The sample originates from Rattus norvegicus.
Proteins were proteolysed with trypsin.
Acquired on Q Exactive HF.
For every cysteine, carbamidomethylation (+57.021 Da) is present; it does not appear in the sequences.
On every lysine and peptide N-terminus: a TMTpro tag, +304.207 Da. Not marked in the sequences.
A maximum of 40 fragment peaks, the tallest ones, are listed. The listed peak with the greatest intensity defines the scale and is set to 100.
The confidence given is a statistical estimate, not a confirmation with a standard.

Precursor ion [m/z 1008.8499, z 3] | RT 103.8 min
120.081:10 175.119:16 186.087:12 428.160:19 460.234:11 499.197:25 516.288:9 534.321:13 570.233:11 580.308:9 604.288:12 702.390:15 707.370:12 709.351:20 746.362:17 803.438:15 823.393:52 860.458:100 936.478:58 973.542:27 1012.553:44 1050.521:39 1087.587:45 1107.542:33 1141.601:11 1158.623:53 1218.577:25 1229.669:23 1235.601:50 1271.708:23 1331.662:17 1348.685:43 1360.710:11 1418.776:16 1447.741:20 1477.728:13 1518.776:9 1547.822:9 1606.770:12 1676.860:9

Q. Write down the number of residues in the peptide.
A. Length: 25 residues.

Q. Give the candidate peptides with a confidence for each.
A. {"MGSENLNGQLEEFLANIGTSVQNVR": "99%"}

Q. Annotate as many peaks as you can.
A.
120.081,Imm-F
175.119,y1
186.087,internal GQ
516.288,y4
580.308,b3
702.390,y6
709.351,b4
803.438,y7
823.393,b5
860.458,y8
936.478,b6
973.542,y9
1050.521,b7
1087.587,y10
1107.542,b8
1141.601,y11-17
1158.623,y11
1218.577,b9-17
1235.601,b9
1271.708,y12
1331.662,b10-17
1348.685,b10
1418.776,y13
1477.728,b11
1547.822,y14
1606.770,b12
1676.860,y15